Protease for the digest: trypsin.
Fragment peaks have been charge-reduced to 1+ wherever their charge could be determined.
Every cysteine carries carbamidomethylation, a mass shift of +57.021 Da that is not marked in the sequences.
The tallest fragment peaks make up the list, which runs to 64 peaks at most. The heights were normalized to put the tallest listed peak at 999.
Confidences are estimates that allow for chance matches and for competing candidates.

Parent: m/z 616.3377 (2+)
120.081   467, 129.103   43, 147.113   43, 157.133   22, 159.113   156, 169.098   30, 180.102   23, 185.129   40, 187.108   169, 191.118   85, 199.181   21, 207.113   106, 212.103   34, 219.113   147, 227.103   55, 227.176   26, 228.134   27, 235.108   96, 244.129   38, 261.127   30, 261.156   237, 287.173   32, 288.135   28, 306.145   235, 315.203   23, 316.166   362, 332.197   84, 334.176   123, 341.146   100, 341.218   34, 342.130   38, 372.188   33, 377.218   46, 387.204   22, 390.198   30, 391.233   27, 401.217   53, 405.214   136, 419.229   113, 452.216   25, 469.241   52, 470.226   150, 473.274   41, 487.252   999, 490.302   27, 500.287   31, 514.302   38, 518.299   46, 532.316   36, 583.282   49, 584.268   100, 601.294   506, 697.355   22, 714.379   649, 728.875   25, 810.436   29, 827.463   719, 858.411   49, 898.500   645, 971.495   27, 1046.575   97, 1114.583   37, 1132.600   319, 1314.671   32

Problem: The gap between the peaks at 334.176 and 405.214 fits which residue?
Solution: The gap amounts to 71.038; the matching residue is alanine (A) at residue mass 71.037.

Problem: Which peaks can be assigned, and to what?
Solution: immonium F at 120.081, y1-H2O at 129.103, y1 at 147.113, AL-CO internal at 157.133, a2 at 159.113, b2-H2O at 169.098, AL internal at 185.129, b2 at 187.108, FA-CO internal at 191.118, LL-CO internal at 199.181, SF-CO internal at 207.113, NP internal at 212.103, FA internal at 219.113, PE internal at 227.103, LL internal at 227.176, LN internal at 228.134, SF internal at 235.108, y2-NH3 at 244.129, y2 at 261.156, SFA-H2O internal at 288.135, SFA internal at 306.145, b3-H2O at 316.166, FAL internal at 332.197, b3 at 334.176, NPE internal at 341.146, LLN internal at 341.218, y3-H2O at 372.188, a4 at 377.218, b4-H2O at 387.204, y3 at 390.198, b4 at 405.214, SFAL internal at 419.229, y4-H2O at 469.241, y4-NH3 at 470.226, y4 at 487.252, a5 at 490.302, b5-H2O at 500.287, b5 at 518.299, y5-H2O at 583.282, y5-NH3 at 584.268, y5 at 601.294, y6-NH3 at 697.355, y6 at 714.379, y7-NH3 at 810.436, y7 at 827.463, y8 at 898.500, y10-H2O at 1114.583, y10 at 1132.600

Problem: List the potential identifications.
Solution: VSFALLNPENK
Confidence: 0.99
Other candidates: -

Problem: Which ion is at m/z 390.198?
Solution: The m/z 390.198 peak is y3, meaning the last 3 residues (ENK), charge 1+.

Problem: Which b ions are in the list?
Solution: b2, b3, b4 and b5.

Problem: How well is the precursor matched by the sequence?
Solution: Calculated m/z 616.3377 implies an error of 0.0 ppm.

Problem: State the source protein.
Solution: ELAV-like protein 1 (LOC118267437, A0A9R0EJ76, Spodoptera frugiperda), residues 86 to 96; the same sequence is also encoded elsewhere (other genes: 2).